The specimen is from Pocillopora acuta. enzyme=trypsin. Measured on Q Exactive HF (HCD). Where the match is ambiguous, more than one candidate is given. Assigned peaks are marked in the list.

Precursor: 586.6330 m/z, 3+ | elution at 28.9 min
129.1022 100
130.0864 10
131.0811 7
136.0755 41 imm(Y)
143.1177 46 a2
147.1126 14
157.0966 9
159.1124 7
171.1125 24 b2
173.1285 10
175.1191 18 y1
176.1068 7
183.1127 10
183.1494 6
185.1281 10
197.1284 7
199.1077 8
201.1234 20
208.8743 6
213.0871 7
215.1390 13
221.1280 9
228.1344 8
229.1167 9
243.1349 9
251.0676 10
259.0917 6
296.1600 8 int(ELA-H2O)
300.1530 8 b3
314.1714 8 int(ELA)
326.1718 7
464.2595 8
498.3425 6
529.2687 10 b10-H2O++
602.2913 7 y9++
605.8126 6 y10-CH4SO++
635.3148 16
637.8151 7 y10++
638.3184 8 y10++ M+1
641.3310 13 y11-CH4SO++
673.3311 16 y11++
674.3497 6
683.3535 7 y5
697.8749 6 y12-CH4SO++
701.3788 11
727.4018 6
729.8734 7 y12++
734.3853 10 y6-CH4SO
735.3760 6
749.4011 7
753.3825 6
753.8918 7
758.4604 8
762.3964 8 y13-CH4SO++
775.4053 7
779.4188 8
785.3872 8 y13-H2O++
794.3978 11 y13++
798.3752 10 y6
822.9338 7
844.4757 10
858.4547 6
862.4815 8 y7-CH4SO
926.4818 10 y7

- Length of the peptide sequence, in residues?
  Residues: 15.

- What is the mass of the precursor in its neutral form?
  By the relation M = (m/z − 1.00728) × 3, M is 1756.877 Da.

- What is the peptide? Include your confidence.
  {"AVELAANYKDM[Oxidation]TFIR": "99%"}

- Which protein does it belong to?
  Transketolase (pdam_00003282, A0A3M6TIH2, Pocillopora damicornis), residues 461 to 475 (other genes whose proteins hold it: 1).

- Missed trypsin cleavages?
  Cleavage did not occur after K9; the total is 1.

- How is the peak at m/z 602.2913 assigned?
  The signal at m/z 602.2913 corresponds to y9++, namely the last 9 residues (NYKDMTFIR), charge 2+.

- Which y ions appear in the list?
  y1, y5, y6, y7, y9, y10, y11, y12 and y13.